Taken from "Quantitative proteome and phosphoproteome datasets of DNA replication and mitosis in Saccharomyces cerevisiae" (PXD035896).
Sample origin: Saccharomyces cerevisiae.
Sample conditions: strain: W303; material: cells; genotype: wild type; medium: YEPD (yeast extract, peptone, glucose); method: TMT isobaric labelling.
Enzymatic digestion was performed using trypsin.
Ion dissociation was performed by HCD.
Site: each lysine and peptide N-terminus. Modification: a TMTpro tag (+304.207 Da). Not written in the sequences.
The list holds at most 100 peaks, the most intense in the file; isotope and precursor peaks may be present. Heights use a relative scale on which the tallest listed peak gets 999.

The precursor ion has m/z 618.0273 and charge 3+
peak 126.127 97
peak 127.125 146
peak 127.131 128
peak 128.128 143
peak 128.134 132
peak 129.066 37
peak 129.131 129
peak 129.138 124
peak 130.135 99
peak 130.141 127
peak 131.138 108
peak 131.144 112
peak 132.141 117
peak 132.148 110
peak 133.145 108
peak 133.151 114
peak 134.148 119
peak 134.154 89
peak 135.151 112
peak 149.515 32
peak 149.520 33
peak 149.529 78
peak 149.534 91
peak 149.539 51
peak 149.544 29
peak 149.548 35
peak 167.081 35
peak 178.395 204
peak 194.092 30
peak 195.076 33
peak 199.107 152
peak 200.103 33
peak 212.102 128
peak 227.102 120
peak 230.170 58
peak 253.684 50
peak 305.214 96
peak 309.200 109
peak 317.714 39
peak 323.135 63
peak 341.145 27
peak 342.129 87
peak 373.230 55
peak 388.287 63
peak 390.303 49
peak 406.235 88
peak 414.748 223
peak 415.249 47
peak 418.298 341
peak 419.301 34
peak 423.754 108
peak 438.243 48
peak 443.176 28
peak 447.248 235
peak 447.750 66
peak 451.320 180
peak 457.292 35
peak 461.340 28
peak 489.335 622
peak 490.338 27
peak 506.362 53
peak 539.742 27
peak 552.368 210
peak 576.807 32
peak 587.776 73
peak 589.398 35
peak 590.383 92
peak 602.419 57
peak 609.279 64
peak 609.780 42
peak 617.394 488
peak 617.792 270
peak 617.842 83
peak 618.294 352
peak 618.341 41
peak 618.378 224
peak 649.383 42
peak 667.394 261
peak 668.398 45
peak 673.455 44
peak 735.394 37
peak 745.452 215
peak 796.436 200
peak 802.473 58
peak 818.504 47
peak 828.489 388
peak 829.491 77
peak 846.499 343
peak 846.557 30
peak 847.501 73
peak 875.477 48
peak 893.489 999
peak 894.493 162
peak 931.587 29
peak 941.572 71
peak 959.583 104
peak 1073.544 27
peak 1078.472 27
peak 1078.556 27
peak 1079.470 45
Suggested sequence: LAQQTIPEDTK 0.99
Elemental formula: C69[13C]14H140N16[15N]4O26
Calculated mass: 1851.0599 Da
Precursor mass error: +0.1 ppm
Share of listed intensity explained: 66%
Source protein: Small ribosomal subunit protein uS5m (MRPS5, P33759)
Position in protein: 35-45
Order not shown by the fragments: none
Annotation:
mz,ion
451.320,y(1)+
552.368,y(2)+
667.394,y(3)+
796.436,y(4)+
893.489,y(5)+
447.248,y(5)++
418.298,b(1)+
489.335,b(2)+
745.452,b(4)+
846.499,b(5)+
959.583,b(6)+
649.383,y(3)-H2O+
875.477,y(5)-H2O+
438.243,y(5)-H2O++
828.489,b(5)-H2O+
941.572,b(6)-H2O+
390.303,a(1)+
461.340,a(2)+
589.398,a(3)+
818.504,a(5)+
931.587,a(6)+
199.107,int. PE-CO
200.103,int. AQ
227.102,int. PE
342.129,int. PED
443.176,int. PEDT
305.214,intact tag
126.127,reporter ion
127.125,reporter ion
127.131,reporter ion
128.128,reporter ion
128.134,reporter ion
129.131,reporter ion
129.138,reporter ion
130.135,reporter ion
130.141,reporter ion
131.138,reporter ion
131.144,reporter ion
132.141,reporter ion
132.148,reporter ion
133.145,reporter ion
133.151,reporter ion
134.148,reporter ion
134.154,reporter ion
135.151,reporter ion
419.301,b(1)+ isotope
447.750,y(5)++ isotope
490.338,b(2)+ isotope
668.398,y(3)+ isotope
829.491,b(5)-H2O+ isotope
847.501,b(5)+ isotope
894.493,y(5)+ isotope